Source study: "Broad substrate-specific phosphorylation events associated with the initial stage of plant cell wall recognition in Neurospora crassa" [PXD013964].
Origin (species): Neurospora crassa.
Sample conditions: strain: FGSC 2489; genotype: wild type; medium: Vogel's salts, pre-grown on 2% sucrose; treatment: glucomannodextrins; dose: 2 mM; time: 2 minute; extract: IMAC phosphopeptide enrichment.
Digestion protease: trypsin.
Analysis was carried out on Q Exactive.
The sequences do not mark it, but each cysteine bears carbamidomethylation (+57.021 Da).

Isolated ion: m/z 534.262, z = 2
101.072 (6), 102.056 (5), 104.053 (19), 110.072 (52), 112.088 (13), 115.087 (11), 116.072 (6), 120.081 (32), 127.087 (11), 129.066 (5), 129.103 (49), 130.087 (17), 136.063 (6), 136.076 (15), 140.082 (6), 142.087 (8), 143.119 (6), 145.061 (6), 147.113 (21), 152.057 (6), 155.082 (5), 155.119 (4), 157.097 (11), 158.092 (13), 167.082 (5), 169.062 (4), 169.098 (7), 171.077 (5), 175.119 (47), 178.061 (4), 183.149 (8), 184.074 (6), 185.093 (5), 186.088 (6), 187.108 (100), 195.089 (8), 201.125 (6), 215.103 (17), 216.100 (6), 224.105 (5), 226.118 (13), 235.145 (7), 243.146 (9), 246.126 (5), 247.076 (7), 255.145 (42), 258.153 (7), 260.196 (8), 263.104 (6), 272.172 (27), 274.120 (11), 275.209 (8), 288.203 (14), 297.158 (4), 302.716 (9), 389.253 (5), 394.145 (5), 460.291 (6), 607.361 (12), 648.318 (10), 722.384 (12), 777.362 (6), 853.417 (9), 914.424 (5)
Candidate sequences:
  DVMDFANKK 0.99
Mods: none
Explained intensity: 38%
Cleavages seen: 7 of 8
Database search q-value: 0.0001
Organism: Neurospora crassa
Identified fragments: 104.053 (imm(M)) | 120.081 (imm(F)) | 129.103 (y1-H2O) | 130.087 (y1-NH3) | 147.113 (y1) | 187.108 (a2) | 215.103 (b2) | 275.209 (y2) | 389.253 (y3) | 394.145 (int. MDF) | 460.291 (y4) | 607.361 (y5) | 722.384 (y6) | 853.417 (y7)